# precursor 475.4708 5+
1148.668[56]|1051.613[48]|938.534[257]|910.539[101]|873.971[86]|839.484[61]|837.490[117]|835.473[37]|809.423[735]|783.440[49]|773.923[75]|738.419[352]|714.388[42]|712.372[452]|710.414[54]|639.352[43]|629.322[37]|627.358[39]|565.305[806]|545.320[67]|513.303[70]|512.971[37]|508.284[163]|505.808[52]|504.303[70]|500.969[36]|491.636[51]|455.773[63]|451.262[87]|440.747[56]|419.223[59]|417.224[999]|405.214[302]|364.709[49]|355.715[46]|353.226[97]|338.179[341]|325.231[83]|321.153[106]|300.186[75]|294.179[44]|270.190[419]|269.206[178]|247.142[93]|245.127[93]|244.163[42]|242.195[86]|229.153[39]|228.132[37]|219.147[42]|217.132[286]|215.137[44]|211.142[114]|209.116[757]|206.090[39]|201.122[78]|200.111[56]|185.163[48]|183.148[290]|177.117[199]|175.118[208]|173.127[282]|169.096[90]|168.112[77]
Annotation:
- y1 +R, 175.118
- y2 +Y, 338.179
- y3 +I, 451.262
- y4 +G, 508.284
- y5 +G, 565.305
- y6 +F, 712.372
- y7 +P, 809.423
- y7 2+, 405.214
- y14 2+, 773.923
- y16 2+ +TV, 873.971
- b2 +RL, 270.190
- b3 +M(+15.99), 417.224
- b3 2+, 209.116
- b5 +PL, 627.358
- b6 2+ +T, 364.709
- y2-NH3, 321.153
- b3-CH4SO, 353.226
- b3-H2O 2+, 200.111
- a2, 242.195
- internal-PA, 169.096
- internal-TV-CO, 173.127
- internal-PL-CO, 183.148
- internal-TV, 201.122
- internal-PL, 211.142
- internal-LT, 215.137
- internal-PF-CO, 217.132
- internal-GGI, 228.132
- internal-PF, 245.127
Proposed sequence: RLM(+15.99)PLTVDRAKPAVPFGGIYR (high, 99%)
Error: +1.1 ppm
Bond coverage: 12 of 20
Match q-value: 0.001
Observed mass: 2372.318 Da
Order not shown by the fragments: R1-L2, P4-L5, D8-V14

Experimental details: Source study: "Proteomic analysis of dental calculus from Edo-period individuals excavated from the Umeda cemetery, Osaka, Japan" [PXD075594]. Palaeoproteomic analysis of dental calculus from premodern commoners buried in an urban cemetery, used to identify dietary proteins and assess the accessibility of food items. Calculus from each individual was extracted separately, and EDTA and pellet fractions were analysed by LC-MS/MS alongside bone collagen stable isotope analysis. Calculus (<10 mg) decalcified with EDTA (Tryps-IN protocol); EDTA supernatant and washed pellet fractions digested with trypsin and Lys-C, C18 StageTip cleanup; LC-MS/MS on Orbitrap Q Exactive Plus. Sample conditions: organism: Homo sapiens; material: dental calculus (archaeological). Cleaved with trypsin. Fragment spectra were generated by HCD and measured on Q Exactive Plus.